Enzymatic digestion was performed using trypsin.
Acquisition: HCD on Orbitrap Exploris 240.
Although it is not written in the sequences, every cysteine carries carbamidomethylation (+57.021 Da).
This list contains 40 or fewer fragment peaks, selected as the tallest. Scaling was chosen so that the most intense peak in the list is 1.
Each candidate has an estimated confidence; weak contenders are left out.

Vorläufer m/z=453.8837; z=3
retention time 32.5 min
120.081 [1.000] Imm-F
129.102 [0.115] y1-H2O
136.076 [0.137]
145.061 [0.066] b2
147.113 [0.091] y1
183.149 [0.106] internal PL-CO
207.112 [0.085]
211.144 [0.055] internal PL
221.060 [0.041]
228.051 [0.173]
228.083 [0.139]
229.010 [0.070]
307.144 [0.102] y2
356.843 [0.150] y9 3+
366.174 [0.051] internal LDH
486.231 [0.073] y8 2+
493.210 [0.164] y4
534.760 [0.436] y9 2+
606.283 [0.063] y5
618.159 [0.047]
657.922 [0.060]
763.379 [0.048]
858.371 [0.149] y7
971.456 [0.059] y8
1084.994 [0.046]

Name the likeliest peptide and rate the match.
GSFPLDHLGECK - 0.99